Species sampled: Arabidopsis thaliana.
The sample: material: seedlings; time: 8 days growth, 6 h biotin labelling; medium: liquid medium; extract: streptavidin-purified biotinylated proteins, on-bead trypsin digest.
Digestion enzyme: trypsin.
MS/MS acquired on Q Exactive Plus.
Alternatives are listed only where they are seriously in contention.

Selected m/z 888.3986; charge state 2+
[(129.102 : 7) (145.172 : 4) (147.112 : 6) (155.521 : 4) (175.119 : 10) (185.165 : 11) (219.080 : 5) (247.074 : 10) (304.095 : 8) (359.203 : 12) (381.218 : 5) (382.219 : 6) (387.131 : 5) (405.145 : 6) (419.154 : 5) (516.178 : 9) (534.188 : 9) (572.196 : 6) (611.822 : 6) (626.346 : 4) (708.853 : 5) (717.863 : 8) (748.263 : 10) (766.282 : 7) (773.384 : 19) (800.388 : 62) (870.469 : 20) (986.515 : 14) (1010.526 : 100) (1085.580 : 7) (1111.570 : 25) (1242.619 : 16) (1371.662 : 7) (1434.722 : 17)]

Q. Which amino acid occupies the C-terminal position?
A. Arginine, symbol R.

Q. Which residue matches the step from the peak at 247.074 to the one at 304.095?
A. Spacing 57.021 -> glycine (G), residue mass 57.021.

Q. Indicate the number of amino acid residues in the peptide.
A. Residue count: 16.

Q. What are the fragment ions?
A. y1 +R at 175.12, y3 +PS at 359.20, y7 at 800.39, y9 +PI at 1010.53, y10 +T at 1111.57, y11 +M at 1242.62, y12 +E at 1371.66, b2 +DM at 247.07, b3 +G at 304.10, b4 +T at 405.15, b5 +E at 534.19, b7 +MT at 766.28, b4-H2O at 387.13, b5-H2O at 516.18, b7-H2O at 748.26, a2 at 219.08

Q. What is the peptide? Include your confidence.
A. DMGTEMTPIPSQEPSR
Confidence: almost certain, 99%

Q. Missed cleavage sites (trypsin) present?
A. None present.